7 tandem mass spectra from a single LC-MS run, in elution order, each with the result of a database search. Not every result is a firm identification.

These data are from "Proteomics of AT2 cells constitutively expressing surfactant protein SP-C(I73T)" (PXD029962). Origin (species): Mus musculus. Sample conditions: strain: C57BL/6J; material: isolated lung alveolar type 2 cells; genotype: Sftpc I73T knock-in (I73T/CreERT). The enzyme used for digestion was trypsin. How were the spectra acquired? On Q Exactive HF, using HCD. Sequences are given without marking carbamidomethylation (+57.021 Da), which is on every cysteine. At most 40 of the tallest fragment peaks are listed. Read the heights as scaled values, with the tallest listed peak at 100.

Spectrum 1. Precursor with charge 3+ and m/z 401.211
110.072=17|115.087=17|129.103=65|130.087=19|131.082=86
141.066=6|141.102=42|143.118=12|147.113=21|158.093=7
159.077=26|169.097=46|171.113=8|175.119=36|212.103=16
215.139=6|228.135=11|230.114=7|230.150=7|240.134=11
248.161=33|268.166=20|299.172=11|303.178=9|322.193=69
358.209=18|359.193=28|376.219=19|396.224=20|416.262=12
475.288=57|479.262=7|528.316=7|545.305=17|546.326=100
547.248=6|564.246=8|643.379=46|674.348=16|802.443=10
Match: AAQEKEELQR
Certainty: 90%
Order not fixed by the main ion series: A1-E4
What each peak is:
110.072=17 [?]|115.087=17 [a2]|129.103=65 [?]|130.087=19 [?]|131.082=86 [?]
141.066=6 [?]|141.102=42 [?]|143.118=12 [?]|147.113=21 [?]|158.093=7 [y1-NH3]
159.077=26 [?]|169.097=46 [?]|171.113=8 [?]|175.119=36 [y1]|212.103=16 [?]
215.139=6 [?]|228.135=11 [?]|230.114=7 [?]|230.150=7 [?]|240.134=11 [?]
248.161=33 [?]|268.166=20 [?]|299.172=11 [?]|303.178=9 [y2]|322.193=69 [?]
358.209=18 [?]|359.193=28 [?]|376.219=19 [?]|396.224=20 [?]|416.262=12 [y3]
475.288=57 [?]|479.262=7 [?]|528.316=7 [?]|545.305=17 [y4]|546.326=100 [?]
547.248=6 [?]|564.246=8 [?]|643.379=46 [?]|674.348=16 [y5]|802.443=10 [y6]

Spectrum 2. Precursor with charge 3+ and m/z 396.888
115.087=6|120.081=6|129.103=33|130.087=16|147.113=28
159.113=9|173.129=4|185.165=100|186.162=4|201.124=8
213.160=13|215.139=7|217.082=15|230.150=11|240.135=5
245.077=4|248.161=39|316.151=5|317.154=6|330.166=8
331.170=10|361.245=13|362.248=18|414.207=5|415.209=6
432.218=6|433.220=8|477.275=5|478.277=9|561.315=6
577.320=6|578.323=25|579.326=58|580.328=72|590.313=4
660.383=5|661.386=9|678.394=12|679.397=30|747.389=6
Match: AALSVDEVEKK
Certainty: 60%
Could also be: SETGPEIIITK picked at isotope +1 (15%)
What each peak is (best match):
115.087=6 [a2]|120.081=6 [?]|129.103=33 [y1-H2O]|130.087=16 [y1-NH3]|147.113=28 [y1]
159.113=9 [?]|173.129=4 [?]|185.165=100 [?]|186.162=4 [?]|201.124=8 [?]
213.160=13 [?]|215.139=7 [?]|217.082=15 [?]|230.150=11 [?]|240.135=5 [?]
245.077=4 [?]|248.161=39 [?]|316.151=5 [?]|317.154=6 [?]|330.166=8 [?]
331.170=10 [?]|361.245=13 [?]|362.248=18 [?]|414.207=5 [?]|415.209=6 [?]
432.218=6 [?]|433.220=8 [?]|477.275=5 [?]|478.277=9 [?]|561.315=6 [?]
577.320=6 [?]|578.323=25 [?]|579.326=58 [?]|580.328=72 [?]|590.313=4 [?]
660.383=5 [?]|661.386=9 [?]|678.394=12 [?]|679.397=30 [?]|747.389=6 [y6]

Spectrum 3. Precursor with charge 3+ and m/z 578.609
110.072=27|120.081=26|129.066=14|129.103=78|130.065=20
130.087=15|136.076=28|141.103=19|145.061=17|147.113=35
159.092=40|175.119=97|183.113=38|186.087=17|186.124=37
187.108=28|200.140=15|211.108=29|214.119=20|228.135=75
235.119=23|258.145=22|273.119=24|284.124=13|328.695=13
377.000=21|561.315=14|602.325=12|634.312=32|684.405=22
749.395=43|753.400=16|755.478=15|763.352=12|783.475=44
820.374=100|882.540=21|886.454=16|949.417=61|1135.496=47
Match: INVSGQWEGECNGKR
Certainty: 99%
Order not fixed by the main ion series: I1-N2, V3-Q6, C11-K14
What each peak is:
110.072=27 [?]|120.081=26 [?]|129.066=14 [?]|129.103=78 [?]|130.065=20 [?]
130.087=15 [?]|136.076=28 [?]|141.103=19 [?]|145.061=17 [internal SG]|147.113=35 [?]
159.092=40 [W immonium]|175.119=97 [y1]|183.113=38 [?]|186.087=17 [internal GQ]|186.124=37 [internal GK]
187.108=28 [internal VS]|200.140=15 [a2]|211.108=29 [b2-NH3]|214.119=20 [internal NV]|228.135=75 [b2]
235.119=23 [?]|258.145=22 [?]|273.119=24 [internal SGQ]|284.124=13 [?]|328.695=13 [?]
377.000=21 [?]|561.315=14 [?]|602.325=12 [?]|634.312=32 [y5]|684.405=22 [?]
749.395=43 [?]|753.400=16 [?]|755.478=15 [?]|763.352=12 [y6]|783.475=44 [?]
820.374=100 [y7]|882.540=21 [?]|886.454=16 [?]|949.417=61 [y8]|1135.496=47 [y9]

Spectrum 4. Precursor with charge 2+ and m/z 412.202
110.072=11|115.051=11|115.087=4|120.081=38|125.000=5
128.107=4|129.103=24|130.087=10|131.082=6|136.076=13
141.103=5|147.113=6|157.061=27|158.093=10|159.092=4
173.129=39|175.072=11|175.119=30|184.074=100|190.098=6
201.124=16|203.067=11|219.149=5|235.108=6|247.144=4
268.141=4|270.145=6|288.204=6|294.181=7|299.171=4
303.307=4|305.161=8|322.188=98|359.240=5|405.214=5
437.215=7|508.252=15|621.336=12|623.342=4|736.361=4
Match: SDLADFR
Certainty: 85%
Could also be: SDIADFR (10%)
Order not fixed by the main ion series: none
What each peak is (best match):
110.072=11 [?]|115.051=11 [?]|115.087=4 [?]|120.081=38 [F immonium]|125.000=5 [?]
128.107=4 [?]|129.103=24 [?]|130.087=10 [?]|131.082=6 [?]|136.076=13 [?]
141.103=5 [?]|147.113=6 [?]|157.061=27 [?]|158.093=10 [y1-NH3]|159.092=4 [?]
173.129=39 [?]|175.072=11 [a2]|175.119=30 [y1]|184.074=100 [?]|190.098=6 [?]
201.124=16 [?]|203.067=11 [b2]|219.149=5 [?]|235.108=6 [?]|247.144=4 [?]
268.141=4 [?]|270.145=6 [?]|288.204=6 [?]|294.181=7 [?]|299.171=4 [?]
303.307=4 [?]|305.161=8 [y2-NH3]|322.188=98 [y2]|359.240=5 [?]|405.214=5 [?]
437.215=7 [y3]|508.252=15 [y4]|621.336=12 [y5]|623.342=4 [?]|736.361=4 [y6]

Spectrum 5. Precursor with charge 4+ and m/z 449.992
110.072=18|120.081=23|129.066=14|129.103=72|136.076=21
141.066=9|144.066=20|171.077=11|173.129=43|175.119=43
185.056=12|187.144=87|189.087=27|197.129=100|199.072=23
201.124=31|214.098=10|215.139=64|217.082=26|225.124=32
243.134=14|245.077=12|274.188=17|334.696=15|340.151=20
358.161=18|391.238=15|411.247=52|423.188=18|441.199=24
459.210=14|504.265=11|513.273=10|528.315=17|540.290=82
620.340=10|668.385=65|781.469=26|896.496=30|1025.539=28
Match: ELDTVTLEDIKEHVR
Certainty: 99%
Order not fixed by the main ion series: E1-L2, T6-L7
What each peak is:
110.072=18 [H immonium]|120.081=23 [?]|129.066=14 [?]|129.103=72 [?]|136.076=21 [?]
141.066=9 [?]|144.066=20 [?]|171.077=11 [?]|173.129=43 [internal TV-CO]|175.119=43 [y1]
185.056=12 [?]|187.144=87 [?]|189.087=27 [internal DT-CO]|197.129=100 [?]|199.072=23 [internal DT-H2O]
201.124=31 [internal TV]|214.098=10 [?]|215.139=64 [a2]|217.082=26 [internal DT]|225.124=32 [b2-H2O]
243.134=14 [b2]|245.077=12 [internal ED]|274.188=17 [y2]|334.696=15 [y5 2+]|340.151=20 [b3-H2O]
358.161=18 [b3]|391.238=15 [y6 2+]|411.247=52 [y3]|423.188=18 [?]|441.199=24 [b4-H2O]
459.210=14 [b4]|504.265=11 [y8-H2O 2+]|513.273=10 [y8 2+]|528.315=17 [?]|540.290=82 [y4]
620.340=10 [y10 2+]|668.385=65 [y5]|781.469=26 [y6]|896.496=30 [y7]|1025.539=28 [y8]

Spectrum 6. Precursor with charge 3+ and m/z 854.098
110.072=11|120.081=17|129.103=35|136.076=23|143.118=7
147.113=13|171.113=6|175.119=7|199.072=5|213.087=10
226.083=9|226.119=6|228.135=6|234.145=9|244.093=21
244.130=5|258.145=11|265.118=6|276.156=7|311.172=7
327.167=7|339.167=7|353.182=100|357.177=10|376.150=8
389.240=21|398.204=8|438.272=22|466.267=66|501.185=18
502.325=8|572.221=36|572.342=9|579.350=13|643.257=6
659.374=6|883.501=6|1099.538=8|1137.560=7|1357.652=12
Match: ENLLDKFGSVTPDGQYHSPIQSK
Certainty: 90%
Order not fixed by the main ion series: E1-N2, L4-H17, P19-Q21
What each peak is:
110.072=11 [H immonium]|120.081=17 [F immonium]|129.103=35 [y1-H2O]|136.076=23 [Y immonium]|143.118=7 [?]
147.113=13 [y1]|171.113=6 [?]|175.119=7 [?]|199.072=5 [?]|213.087=10 [?]
226.083=9 [b2-H2O]|226.119=6 [internal GSV-H2O]|228.135=6 [?]|234.145=9 [y2]|244.093=21 [b2]
244.130=5 [internal GSV]|258.145=11 [?]|265.118=6 [?]|276.156=7 [?]|311.172=7 [?]
327.167=7 [?]|339.167=7 [b3-H2O]|353.182=100 [?]|357.177=10 [b3]|376.150=8 [?]
389.240=21 [?]|398.204=8 [?]|438.272=22 [?]|466.267=66 [?]|501.185=18 [?]
502.325=8 [?]|572.221=36 [?]|572.342=9 [y5]|579.350=13 [?]|643.257=6 [?]
659.374=6 [y6]|883.501=6 [?]|1099.538=8 [?]|1137.560=7 [?]|1357.652=12 [?]

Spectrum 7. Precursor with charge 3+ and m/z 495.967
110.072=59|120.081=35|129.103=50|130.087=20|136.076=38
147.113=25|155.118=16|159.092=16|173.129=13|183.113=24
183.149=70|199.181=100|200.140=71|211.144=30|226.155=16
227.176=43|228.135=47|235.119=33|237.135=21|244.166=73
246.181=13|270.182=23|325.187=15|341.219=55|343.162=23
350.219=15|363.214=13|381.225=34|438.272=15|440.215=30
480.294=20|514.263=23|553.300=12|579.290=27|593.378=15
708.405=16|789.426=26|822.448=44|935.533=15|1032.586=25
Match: LLNIPINDIVHPK
Certainty: 99%
Order not fixed by the main ion series: none
What each peak is:
110.072=59 [H immonium]|120.081=35 [?]|129.103=50 [y1-H2O]|130.087=20 [y1-NH3]|136.076=38 [?]
147.113=25 [y1]|155.118=16 [?]|159.092=16 [?]|173.129=13 [?]|183.113=24 [?]
183.149=70 [internal IP-CO]|199.181=100 [a2]|200.140=71 [internal LN-CO]|211.144=30 [internal IP]|226.155=16 [y2-H2O]
227.176=43 [b2]|228.135=47 [internal LN]|235.119=33 [internal HP]|237.135=21 [internal VH]|244.166=73 [y2]
246.181=13 [?]|270.182=23 [?]|325.187=15 [internal NIP]|341.219=55 [b3]|343.162=23 [internal IND]
350.219=15 [internal IVH]|363.214=13 [y3-H2O]|381.225=34 [y3]|438.272=15 [internal LNIP]|440.215=30 [internal PIND]
480.294=20 [y4]|514.263=23 [?]|553.300=12 [internal PINDI]|579.290=27 [?]|593.378=15 [y5]
708.405=16 [y6]|789.426=26 [?]|822.448=44 [y7]|935.533=15 [y8]|1032.586=25 [y9]